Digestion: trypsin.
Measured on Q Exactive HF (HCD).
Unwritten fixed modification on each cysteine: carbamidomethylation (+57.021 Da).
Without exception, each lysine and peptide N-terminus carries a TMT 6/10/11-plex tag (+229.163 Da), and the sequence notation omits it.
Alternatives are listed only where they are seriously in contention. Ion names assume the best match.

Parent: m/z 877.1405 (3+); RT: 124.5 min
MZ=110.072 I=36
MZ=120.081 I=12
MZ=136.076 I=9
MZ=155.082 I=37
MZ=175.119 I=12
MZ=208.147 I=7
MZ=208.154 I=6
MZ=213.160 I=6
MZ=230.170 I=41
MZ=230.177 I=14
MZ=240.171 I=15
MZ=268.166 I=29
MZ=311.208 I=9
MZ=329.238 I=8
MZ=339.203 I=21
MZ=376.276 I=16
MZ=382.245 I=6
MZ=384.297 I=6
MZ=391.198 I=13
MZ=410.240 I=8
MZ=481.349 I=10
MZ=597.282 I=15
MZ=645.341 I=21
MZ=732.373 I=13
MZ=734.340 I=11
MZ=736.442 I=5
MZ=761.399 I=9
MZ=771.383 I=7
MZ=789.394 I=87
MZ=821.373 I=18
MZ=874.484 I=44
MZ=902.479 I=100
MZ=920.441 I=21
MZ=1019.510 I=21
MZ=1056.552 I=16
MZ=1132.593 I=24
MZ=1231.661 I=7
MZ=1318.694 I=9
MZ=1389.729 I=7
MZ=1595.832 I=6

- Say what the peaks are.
  y1 at 175.119; y5 at 597.282; y6 at 734.340; y7 at 821.373; y8 at 920.441; y9 at 1019.510; y10 at 1132.593; y11 at 1231.661; y12 at 1318.694; y13 at 1389.729; b1 at 329.238; b4 at 645.341; b5 at 732.373; b6 at 789.394; b7 at 902.479; b9 at 1056.552; b6-H2O at 771.383; a6 at 761.399; a7 at 874.484; int PG at 155.082; int VL at 213.160; int GIP at 268.166; int PGLA at 339.203; int PGLAA at 410.240; Imm-H at 110.072; Imm-Y at 136.076; intact tag at 230.170

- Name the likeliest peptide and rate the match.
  {"VNSDSGIPGLAASVLVVSHGAYMR": "very high"}

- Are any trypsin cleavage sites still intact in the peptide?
  No missed sites.

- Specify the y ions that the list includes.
  y1, y5, y6, y7, y8, y9, y10, y11, y12 and y13.

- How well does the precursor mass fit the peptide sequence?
  Theoretical m/z = 877.1372, thus error = +3.8 ppm.

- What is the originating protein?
  Fructose-2,6-bisphosphatase TIGAR (TIGAR, Q9NQ88), residues 180 to 203.